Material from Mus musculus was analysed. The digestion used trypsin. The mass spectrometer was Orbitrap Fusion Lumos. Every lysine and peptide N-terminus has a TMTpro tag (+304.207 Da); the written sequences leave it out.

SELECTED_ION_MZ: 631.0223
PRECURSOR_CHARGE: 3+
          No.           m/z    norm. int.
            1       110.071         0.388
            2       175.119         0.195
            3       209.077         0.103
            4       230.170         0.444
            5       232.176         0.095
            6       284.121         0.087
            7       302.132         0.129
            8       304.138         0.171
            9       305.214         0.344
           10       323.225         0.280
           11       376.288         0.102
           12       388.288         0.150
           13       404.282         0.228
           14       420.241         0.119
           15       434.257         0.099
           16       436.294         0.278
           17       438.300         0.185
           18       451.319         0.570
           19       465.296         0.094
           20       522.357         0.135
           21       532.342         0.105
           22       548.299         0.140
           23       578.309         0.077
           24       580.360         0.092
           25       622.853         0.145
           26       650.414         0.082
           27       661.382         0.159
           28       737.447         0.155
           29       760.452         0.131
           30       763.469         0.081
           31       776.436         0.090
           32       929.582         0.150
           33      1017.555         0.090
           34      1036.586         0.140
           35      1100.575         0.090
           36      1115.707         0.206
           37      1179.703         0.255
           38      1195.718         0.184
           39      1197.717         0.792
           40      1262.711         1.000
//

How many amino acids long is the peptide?
It has 12 residues.

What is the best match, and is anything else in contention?
1) DQLVAGEHSQAK: 99%

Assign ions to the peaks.
  451.32 y1
  110.07 imm H
  305.21 whole tag
  661.38 b3
  737.45 y4
  548.30 b2
  522.36 y2
  760.45 b4
  420.24 b1
  1017.56 b7
  650.41 y3

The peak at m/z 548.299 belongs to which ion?
m/z 548.299 is labelled b2, which refers to the first 2 residues (DQ), charge 1+.

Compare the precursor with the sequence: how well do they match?
Calculated m/z 631.0225 implies an error of -0.3 ppm.